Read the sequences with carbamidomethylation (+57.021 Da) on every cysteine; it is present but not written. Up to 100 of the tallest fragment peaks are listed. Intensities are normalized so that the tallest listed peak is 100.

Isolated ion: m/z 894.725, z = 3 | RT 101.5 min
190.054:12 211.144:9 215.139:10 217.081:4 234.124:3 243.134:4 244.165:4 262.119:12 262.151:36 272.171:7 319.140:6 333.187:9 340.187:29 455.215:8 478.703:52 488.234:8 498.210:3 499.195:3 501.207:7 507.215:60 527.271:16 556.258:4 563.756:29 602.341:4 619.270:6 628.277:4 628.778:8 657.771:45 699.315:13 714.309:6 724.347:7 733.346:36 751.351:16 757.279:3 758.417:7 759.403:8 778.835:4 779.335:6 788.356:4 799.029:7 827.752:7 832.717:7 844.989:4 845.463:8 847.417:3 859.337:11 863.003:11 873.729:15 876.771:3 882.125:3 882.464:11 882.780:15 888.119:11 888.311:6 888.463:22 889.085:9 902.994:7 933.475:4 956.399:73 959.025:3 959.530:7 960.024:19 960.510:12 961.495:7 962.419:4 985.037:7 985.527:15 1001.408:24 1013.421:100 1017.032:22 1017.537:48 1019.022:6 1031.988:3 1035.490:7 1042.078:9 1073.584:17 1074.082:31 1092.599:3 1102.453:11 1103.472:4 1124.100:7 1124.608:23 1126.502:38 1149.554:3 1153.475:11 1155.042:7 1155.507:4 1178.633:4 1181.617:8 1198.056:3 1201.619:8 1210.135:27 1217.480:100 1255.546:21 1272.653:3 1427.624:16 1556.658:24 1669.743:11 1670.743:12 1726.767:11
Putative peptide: [Acetyl]-M[Oxidation]DSLDHMLTDPLELGPCGDGHGTR (very strong)
Modifications: acetylation on the N-terminus and oxidation on M1 | Molecular formula: C109H172N32O41S3 | Theoretical neutral mass: 2681.1520 Da | Matched intensity: 58% | From protein: Nuclear factor related to kappa-B-binding protein (NFRKB, Q6P4R8) | Observed mass: 2681.153 Da
Ion assignments: y_3 333.187, y_5 527.271, y_7 699.315, y_9 956.399, y_9(2+) 478.703, y_10 1013.421, y_10(2+) 507.215, y_11 1126.502, y_11(2+) 563.756, y_12 1255.546, y_12(2+) 628.277, y_14(2+) 733.346, b_1 190.054, b_6 757.279, b_8 1001.408, b_8(2+) 501.207, b_9 1102.453, b_10 1217.480, b_11(2+) 657.771, b_12 1427.624, b_12(2+) 714.309, b_13 1556.658, b_13(2+) 778.835, b_14 1669.743, b_15 1726.767, y_10-H2O(2+) 498.210, y_12-H2O(2+) 619.270, y_14-H2O(2+) 724.347, b_10-CH4SO 1153.475, internal PL 211.144, internal LT 215.139, internal TD 217.081, internal LE 243.134, internal PLE 340.187, internal DPLE 455.215, b_13(2+)+i 779.335, b_14+i 1670.743

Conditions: The sample derives from Homo sapiens. Experimental condition: strain: U2OS; treatment: hydroxyurea; time: 2 h; extract: His10-SUMO-2 conjugate purification (denaturing). Proteins were proteolysed with trypsin. Precursor fragmentation: HCD.